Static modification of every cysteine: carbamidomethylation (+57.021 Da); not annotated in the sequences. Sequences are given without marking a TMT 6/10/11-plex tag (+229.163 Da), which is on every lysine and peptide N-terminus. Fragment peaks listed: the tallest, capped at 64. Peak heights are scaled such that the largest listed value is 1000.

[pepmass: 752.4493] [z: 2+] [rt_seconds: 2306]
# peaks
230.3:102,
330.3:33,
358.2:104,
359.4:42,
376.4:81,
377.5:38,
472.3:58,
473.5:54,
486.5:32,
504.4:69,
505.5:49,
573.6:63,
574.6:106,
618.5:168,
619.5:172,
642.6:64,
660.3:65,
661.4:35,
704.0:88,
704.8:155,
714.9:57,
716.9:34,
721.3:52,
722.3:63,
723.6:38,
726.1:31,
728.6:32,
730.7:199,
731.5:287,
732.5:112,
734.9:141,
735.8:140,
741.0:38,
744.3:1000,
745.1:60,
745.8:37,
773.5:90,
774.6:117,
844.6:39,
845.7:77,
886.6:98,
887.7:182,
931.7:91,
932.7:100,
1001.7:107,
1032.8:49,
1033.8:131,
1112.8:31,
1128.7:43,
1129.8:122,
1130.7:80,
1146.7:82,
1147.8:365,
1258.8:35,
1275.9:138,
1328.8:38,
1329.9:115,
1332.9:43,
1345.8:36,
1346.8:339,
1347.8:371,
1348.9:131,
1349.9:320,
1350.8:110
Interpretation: QNTSLINQK (firm, 99%)
Formula: C59[13C]8H116N16[15N]2O20; Calculated monoisotopic mass: 1502.8822 Da; Share of listed intensity explained: 37%; Cleavages seen: 8 of 8; Neutral mass: 1502.884 Da
Ions assigned:
330.3 → a1
358.2 → b1
376.4 → y1
472.3 → b2
486.5 → y2-18
504.4 → y2
618.5 → y3
642.6 → b4-18
660.3 → b4
661.4 → b4 13C
731.5 → y4
732.5 → y4 13C
744.3 → precursor-17^2
773.5 → b5
844.6 → y5
886.6 → b6
931.7 → y6
1032.8 → y7
1129.8 → y8-17
1130.7 → y8-17 13C
1146.7 → y8

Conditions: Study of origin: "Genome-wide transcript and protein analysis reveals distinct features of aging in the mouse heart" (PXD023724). Organism(s): Mus musculus. Sample details: strain: Diversity Outbred; material: heart; mixed in run: 10 mice of ages 6, 12 and 18 months, both sexes. Digestion enzyme: trypsin. The measurements used Orbitrap Fusion as the mass spectrometer and CID for fragmentation. Fragments were measured at unit resolution, so match them within 0.5 m/z.